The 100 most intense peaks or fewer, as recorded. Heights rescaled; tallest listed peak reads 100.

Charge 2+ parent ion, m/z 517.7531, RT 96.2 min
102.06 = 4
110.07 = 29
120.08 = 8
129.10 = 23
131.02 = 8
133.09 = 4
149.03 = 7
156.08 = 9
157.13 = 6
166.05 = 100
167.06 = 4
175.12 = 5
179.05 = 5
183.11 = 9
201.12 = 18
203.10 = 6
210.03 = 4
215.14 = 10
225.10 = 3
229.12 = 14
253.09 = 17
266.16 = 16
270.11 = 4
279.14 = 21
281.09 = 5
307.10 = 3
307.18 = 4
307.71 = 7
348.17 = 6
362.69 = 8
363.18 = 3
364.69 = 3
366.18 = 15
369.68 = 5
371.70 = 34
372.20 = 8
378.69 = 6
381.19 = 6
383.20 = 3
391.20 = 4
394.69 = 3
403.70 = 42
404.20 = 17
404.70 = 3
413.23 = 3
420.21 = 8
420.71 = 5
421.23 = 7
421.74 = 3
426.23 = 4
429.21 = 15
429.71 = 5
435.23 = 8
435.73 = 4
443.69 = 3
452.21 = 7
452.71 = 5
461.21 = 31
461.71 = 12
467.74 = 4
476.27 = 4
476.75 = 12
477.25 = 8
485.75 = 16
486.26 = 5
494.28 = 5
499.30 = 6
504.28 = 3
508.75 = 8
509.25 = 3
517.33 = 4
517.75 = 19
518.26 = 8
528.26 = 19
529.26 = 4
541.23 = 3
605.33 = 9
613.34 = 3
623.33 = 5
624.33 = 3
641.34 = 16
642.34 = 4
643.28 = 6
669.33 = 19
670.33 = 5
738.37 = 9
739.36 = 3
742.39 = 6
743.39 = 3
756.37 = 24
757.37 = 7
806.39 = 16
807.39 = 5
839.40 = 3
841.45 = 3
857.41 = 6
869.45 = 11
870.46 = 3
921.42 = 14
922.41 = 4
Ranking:
  LDHKFDLM[+15.9949] (confidence 0.50)
  IDHKFDLM[+15.9949] (confidence 0.50)
Leucine and isoleucine cannot be told apart here.
Identified fragments for the leading candidate:
166.05	y1
403.70	y6^2
371.70	y6-CH4SO^2
461.21	y7^2
110.07	imm. H
756.37	b6
279.14	y2
528.26	internal DHKF
517.75	precursor^2
669.33	y5
201.12	a2
404.20	y6^2 13C
253.09	internal DH
485.75	precursor-CH4SO^2
641.34	b5
806.39	y6
266.16	internal HK
366.18	b3
429.21	y7-CH4SO^2
921.42	y7
229.12	b2
461.71	y7^2 13C
869.45	b7
215.14	y2-CH4SO
605.33	y5-CH4SO
738.37	b6-H2O
372.20	y6-CH4SO^2 13C
518.26	precursor^2 13C
120.08	imm. F
508.75	precursor-H2O^2
435.23	b7^2
757.37	b6 13C
452.21	y7-H2O^2
378.69	b6^2
381.19	internal DHK
742.39	y6-CH4SO
348.17	b3-H2O
494.28	b4
623.33	b5-H2O
429.71	y7-CH4SO^2 13C
369.68	b6-H2O^2
486.26	precursor-CH4SO^2 13C
670.33	y5 13C
452.71	y7-H2O^2 13C
102.06	y1-CH4SO
167.06	y1 13C
476.27	b4-H2O
391.20	internal KFD
642.34	b5 13C
435.73	b7^2 13C
922.41	y7 13C
529.26	internal DHKF 13C
426.23	b7-H2O^2
509.25	precursor-H2O^2 13C
870.46	b7 13C
541.23	y4
394.69	y6-H2O^2
743.39	y6-CH4SO 13C
613.34	a5
225.10	internal DH-CO
413.23	internal HKF
504.28	internal KFDL
624.33	b5-H2O 13C

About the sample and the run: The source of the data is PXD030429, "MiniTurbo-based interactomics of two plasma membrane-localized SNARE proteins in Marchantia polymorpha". Species: Marchantia polymorpha. The study sets up miniTurbo-based proximity biotin labelling in the liverwort Marchantia polymorpha, using the plasma membrane SNARE proteins MpSYP12A and MpSYP13B as baits. Streptavidin pulldowns are compared with a Myc co-immunoprecipitation approach to identify candidate interactors of each SNARE. Proteins were proteolysed with trypsin. Acquired on Q Exactive with HCD.